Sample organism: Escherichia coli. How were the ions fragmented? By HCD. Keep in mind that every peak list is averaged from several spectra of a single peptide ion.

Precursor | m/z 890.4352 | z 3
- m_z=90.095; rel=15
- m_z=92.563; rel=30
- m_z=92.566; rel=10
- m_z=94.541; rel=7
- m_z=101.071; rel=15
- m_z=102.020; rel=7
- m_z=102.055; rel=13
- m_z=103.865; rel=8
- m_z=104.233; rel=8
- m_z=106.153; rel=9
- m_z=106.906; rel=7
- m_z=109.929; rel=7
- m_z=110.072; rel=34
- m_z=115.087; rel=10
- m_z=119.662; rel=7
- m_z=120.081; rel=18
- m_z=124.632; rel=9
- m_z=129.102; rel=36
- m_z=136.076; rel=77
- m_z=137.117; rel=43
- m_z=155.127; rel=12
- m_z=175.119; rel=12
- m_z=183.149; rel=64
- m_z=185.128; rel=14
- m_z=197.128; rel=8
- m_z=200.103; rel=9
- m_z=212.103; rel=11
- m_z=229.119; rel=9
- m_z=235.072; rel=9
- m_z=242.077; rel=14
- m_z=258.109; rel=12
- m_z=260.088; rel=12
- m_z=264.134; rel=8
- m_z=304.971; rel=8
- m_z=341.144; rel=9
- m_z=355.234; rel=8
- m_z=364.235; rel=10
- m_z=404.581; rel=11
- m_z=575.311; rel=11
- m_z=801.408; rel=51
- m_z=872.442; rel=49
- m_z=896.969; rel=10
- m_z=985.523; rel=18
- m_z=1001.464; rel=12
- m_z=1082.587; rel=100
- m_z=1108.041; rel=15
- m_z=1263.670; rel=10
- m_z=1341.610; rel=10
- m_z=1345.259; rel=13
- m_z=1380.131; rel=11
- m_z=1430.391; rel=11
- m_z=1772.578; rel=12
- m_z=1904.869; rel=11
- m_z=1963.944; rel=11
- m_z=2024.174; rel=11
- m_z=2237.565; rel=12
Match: KIHLDASMSCADDSIPLAPETVAER (90%)
Modified residues: none
Molecular formula: C112H185N31O40S2
Calculated monoisotopic mass: 2668.2837 Da
Bonds covered: 7 of 24
Residues whose order the peaks leave open: K1-S7, M8-I15, P19-E20, T21-E24
Peak identities: 175.12 is y1 +R, 575.31 is y5, 801.41 is y7 +PE, 872.44 is y8 +A, 985.52 is y9 +L, 1082.59 is y10 +P, 1904.87 is y18, 229.12 is y4-NH3²⁺, 364.24 is IHL internal, 102.06 is immonium E, 110.07 is immonium H